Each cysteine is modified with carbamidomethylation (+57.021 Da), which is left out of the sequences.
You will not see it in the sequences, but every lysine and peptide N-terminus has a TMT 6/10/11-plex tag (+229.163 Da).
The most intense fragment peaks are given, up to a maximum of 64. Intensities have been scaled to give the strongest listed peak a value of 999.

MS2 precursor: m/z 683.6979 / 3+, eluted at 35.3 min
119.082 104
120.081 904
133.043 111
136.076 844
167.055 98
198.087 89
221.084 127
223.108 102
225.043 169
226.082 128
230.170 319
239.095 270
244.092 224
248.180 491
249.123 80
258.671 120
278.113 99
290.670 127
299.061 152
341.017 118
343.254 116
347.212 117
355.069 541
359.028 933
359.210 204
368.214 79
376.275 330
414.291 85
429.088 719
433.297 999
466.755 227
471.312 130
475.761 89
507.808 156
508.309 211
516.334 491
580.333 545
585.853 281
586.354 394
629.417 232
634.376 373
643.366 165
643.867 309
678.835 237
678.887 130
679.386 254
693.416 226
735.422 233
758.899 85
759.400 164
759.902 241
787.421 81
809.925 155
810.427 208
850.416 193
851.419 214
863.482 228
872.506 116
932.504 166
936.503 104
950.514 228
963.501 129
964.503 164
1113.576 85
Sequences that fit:
- IAGYTQSYNELM(ox)GK - 0.99
Chemical formula: C85[13C]8H147N19[15N]2O28S
Monoisotopic mass: 2048.0654 Da
Mass error: +3.1 ppm
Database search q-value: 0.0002
Source protein: HU family DNA-binding protein (DQK91_09315, A0A6P1ZGJ5)
Organism: Oceanidesulfovibrio marinus
Neutral mass: 2048.072 Da
Residues the ladder does not order: N9-E10
Identified fragments: 136.076: imm Y; 230.170: cleaved tag; 258.671: y3-64^2; 290.670: y3^2; 343.254: b1; 347.212: y4^2; 376.275: y1; 414.291: b2; 433.297: y2; 471.312: b3; 516.334: y3-64; 580.333: y3; 629.417: y4-64; 634.376: b4; 693.416: y4; 735.422: b5; 863.482: b6; 872.506: y6-64; 932.504: b7-18; 936.503: y6; 950.514: b7; 1113.576: b8

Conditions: This sample is of Oceanidesulfovibrio marinus origin. The protease used was trypsin. Instrument: Q Exactive Plus; fragmentation: HCD.